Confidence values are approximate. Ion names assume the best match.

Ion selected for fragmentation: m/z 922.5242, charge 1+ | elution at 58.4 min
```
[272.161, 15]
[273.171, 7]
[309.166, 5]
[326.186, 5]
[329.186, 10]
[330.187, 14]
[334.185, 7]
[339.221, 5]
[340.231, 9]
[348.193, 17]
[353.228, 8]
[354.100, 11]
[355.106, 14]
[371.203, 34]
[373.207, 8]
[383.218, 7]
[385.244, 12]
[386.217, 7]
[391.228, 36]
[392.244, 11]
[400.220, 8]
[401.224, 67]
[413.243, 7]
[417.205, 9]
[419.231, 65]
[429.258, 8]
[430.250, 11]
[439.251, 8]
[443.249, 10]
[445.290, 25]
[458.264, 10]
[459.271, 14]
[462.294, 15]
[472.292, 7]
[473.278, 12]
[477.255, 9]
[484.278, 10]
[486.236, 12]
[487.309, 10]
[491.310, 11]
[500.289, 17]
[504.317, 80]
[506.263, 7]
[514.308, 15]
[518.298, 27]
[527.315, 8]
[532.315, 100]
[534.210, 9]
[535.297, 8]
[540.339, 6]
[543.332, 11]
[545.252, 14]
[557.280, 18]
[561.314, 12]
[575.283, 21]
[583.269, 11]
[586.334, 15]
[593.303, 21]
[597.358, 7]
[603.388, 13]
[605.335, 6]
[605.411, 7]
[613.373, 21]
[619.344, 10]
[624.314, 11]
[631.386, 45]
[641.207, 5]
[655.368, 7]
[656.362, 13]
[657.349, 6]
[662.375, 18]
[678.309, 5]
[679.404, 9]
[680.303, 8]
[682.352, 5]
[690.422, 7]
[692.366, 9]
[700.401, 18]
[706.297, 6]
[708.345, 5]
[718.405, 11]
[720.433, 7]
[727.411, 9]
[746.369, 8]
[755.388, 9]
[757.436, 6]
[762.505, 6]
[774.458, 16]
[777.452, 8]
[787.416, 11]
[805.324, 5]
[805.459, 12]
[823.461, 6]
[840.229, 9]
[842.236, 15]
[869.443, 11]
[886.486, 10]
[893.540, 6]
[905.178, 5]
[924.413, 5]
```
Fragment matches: 662.375 = y_7 | 348.193 = b_3 +FLS | 419.231 = b_4 +A | 532.315 = b_5 +I | 631.386 = b_6 +V | 805.459 = b_8 +SS | 373.207 = y_4-18 | 401.224 = b_4-18 | 514.308 = b_5-18 | 613.373 = b_6-18 | 700.401 = b_7-18 | 504.317 = a_5 | 603.388 = a_6 | 777.452 = a_8 | 272.161 = LSA internal | 385.244 = LSAI internal
Proposed peptide: FLSAIVSSV
Certainty: near certain
Modified residues: none
Elemental formula: C43H71N9O13
Error: -0.2 ppm
Share of listed intensity explained: 37%
Protein: Ras GTPase-activating-like protein IQGAP1 (IQGAP1, P46940)
Position in protein: 1145-1153
Taxon: Homo sapiens
Observed mass: 921.517 Da

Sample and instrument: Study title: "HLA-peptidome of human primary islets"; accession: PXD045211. Source species: Homo sapiens. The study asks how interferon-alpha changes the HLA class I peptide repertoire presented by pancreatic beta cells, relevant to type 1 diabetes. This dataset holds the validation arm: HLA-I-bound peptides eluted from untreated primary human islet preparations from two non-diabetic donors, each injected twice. The sample: material: pancreatic islets; clinical group: non-diabetic donor; treatment: none (untreated); extract: HLA class I-bound peptides (W6/32 immunoprecipitation). These are peptides measured without any protease digest. The instrument was timsTOF SCP.